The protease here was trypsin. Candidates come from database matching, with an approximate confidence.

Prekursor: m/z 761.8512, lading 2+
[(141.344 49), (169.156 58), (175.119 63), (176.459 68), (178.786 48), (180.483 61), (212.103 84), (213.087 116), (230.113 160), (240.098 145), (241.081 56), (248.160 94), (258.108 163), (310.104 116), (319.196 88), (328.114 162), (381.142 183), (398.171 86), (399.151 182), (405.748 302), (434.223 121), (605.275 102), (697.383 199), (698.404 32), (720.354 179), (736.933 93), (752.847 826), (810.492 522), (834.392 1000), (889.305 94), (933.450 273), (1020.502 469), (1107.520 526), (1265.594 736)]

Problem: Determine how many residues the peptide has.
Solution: Peptide length = 15 residues.

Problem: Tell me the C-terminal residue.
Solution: Residue: lysine (K).

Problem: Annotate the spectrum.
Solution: 248.160 [y2], 319.196 [y3], 434.223 [y4], 720.354 [y7], 834.392 [y8], 933.450 [y9], 1020.502 [y10], 1107.520 [y11], 1265.594 [y13], 258.108 [b2], 240.098 [b2-H2O], 241.081 [b2-NH3], 328.114 [b3-NH3], 398.171 [b4-H2O], 399.151 [b4-NH3], 230.113 [a2], 752.847 [precursor-H2O^2]

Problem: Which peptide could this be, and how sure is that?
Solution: QESASSVNANTDATK
Match confidence: very high
Other contenders: none close

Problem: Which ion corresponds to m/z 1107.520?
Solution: m/z 1107.520: y11, the last 11 residues (SSVNANTDATK), charge 1+.